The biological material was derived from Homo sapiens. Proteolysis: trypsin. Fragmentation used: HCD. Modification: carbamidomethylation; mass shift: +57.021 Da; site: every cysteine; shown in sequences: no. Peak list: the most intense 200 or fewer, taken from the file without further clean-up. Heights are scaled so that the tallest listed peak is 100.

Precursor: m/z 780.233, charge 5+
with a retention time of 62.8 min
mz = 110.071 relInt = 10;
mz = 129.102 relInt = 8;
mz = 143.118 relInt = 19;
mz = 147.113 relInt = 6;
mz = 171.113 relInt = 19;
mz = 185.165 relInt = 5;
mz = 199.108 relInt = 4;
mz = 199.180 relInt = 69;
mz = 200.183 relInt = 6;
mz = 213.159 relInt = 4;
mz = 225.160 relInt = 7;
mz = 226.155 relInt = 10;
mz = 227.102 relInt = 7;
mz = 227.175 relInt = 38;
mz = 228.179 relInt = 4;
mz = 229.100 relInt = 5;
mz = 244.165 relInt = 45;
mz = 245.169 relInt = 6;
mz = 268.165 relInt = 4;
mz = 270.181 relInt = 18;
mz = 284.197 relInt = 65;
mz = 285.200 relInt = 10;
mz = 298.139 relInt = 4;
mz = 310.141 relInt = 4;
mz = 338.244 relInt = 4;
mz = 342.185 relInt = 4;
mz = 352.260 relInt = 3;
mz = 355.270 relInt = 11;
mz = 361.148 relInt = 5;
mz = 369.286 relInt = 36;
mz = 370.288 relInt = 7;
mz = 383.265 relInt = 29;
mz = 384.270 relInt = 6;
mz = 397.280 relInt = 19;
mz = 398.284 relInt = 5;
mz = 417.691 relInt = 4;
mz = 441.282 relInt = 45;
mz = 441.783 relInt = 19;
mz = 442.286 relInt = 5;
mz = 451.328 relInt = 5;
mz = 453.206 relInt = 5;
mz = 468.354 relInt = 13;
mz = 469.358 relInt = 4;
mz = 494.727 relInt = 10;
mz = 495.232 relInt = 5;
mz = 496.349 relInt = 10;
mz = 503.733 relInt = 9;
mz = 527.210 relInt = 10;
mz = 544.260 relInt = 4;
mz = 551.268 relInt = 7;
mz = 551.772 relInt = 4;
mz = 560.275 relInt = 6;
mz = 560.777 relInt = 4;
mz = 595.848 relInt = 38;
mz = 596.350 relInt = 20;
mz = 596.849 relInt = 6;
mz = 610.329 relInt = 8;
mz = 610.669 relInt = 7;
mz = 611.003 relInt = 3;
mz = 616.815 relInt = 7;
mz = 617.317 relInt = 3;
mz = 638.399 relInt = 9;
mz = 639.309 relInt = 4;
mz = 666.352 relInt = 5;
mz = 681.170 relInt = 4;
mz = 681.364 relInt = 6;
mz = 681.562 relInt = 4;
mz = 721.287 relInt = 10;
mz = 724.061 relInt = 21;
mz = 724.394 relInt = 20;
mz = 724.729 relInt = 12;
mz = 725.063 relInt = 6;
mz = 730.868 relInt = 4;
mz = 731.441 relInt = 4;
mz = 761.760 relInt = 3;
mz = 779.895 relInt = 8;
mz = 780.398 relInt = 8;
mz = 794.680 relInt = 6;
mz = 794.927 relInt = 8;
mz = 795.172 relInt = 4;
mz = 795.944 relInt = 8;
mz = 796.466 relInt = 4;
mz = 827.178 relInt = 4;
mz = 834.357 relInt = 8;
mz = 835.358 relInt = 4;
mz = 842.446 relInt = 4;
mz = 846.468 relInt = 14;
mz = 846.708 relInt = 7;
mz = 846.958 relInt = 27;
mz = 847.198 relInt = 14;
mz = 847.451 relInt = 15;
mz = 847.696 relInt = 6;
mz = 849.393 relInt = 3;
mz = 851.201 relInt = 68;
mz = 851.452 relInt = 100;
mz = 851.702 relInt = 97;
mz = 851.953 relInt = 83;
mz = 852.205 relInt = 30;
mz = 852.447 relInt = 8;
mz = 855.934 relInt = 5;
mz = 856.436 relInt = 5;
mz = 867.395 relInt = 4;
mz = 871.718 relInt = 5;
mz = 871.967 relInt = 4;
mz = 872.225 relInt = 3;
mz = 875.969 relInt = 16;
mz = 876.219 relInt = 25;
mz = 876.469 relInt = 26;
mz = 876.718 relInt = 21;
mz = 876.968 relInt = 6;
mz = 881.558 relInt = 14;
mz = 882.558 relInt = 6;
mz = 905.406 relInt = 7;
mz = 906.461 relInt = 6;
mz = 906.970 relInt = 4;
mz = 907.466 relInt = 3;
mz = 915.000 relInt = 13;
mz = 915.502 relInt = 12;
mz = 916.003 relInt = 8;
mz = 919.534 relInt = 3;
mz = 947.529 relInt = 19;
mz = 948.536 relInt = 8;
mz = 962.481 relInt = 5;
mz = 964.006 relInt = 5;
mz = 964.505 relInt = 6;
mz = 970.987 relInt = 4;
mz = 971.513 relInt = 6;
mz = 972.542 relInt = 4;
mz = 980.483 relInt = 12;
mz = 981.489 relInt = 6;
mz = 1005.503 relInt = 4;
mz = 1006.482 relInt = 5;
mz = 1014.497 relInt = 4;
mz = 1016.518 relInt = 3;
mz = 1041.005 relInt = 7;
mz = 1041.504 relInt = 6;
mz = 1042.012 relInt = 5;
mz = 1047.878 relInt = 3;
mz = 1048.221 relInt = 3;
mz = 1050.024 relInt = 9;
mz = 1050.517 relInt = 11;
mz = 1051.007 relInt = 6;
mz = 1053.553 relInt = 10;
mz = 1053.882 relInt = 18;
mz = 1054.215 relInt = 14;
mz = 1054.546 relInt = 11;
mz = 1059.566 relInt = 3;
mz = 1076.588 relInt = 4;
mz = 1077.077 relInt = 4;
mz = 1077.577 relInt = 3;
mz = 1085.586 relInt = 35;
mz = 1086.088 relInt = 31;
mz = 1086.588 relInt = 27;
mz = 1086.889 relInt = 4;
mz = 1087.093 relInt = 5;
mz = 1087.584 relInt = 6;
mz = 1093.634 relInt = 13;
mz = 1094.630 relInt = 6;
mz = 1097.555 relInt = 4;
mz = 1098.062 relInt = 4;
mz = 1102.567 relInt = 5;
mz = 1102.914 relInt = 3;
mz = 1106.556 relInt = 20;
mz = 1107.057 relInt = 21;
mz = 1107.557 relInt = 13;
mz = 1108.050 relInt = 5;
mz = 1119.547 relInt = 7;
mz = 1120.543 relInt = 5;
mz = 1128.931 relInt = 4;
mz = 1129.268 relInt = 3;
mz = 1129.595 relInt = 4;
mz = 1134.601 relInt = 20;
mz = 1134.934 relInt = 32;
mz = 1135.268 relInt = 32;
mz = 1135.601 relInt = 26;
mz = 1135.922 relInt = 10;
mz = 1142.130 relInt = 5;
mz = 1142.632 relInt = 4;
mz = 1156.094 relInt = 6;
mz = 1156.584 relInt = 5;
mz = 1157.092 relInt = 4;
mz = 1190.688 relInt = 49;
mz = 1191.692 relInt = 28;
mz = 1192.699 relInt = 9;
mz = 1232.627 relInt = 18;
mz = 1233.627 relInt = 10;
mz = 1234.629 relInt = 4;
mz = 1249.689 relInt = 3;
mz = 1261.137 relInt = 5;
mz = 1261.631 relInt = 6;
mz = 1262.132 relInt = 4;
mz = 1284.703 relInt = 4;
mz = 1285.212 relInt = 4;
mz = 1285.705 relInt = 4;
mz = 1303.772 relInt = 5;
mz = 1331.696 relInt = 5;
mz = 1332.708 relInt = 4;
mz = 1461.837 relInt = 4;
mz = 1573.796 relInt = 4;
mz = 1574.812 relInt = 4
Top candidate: LLGIVPEANDGHLATLLPMLHTESALPPDGRPTLLPK
Confidence: very likely
Formula: C176H290N46O51S
Calculated mass: 3896.1234 Da
Share of listed intensity explained: 46%
Protein match: Ectonucleotide pyrophosphatase/phosphodiesterase family member 7 (ENPP7, Q6UWV6)
Measured neutral mass: 3896.129 Da
Labelled peaks:
199.180	a2
284.197	b3
1190.688	y11
441.282	y8++
244.165	y2
595.848	y11++
227.175	b2
369.286	a4
1085.586	y20++
1134.934	y32+++ isotope
1135.268	y32+++ 2nd isotope
1086.088	y20++ isotope
383.265	int. LGIV
1191.692	y11 isotope
1086.588	y20++ 2nd isotope
1135.601	y32+++ 3rd isotope
724.061	y20+++
596.350	y11++ isotope
1134.601	y32+++
724.394	y20+++ isotope
441.783	y8++ isotope
397.280	b4
270.181	int. GIV
846.468	y16++
881.558	y8
915.000	y17++
1093.634	y10
468.354	a5
724.729	y20+++ 2nd isotope
915.502	y17++ isotope
226.155	y2-H2O
496.349	b5
285.200	b3 isotope
110.071	Imm-H
527.210	int. PEAND
1192.699	y11 2nd isotope
610.329	y17+++
129.102	y1-H2O
916.003	y17++ 2nd isotope
795.944	y15++
370.288	a4 isotope
610.669	y17+++ isotope
596.849	y11++ 2nd isotope
384.270	int. LGIV isotope
200.183	a2 isotope
882.558	y8 isotope
1094.630	y10 isotope
725.063	y20+++ 3rd isotope
245.169	y2 isotope
147.113	y1
442.286	y8++ 2nd isotope
1087.093	y20++ 3rd isotope
398.284	b4 isotope
1142.130	y21++
1303.772	y12
342.185	int. LPM
298.139	int. PEA
469.358	a5 isotope
228.179	b2 isotope
310.141	int. PPD
1285.212	y24++ isotope
1142.632	y21++ isotope
1284.703	y24++
1285.705	y24++ 2nd isotope
1461.837	y14
761.760	y21+++
611.003	y17+++ 2nd isotope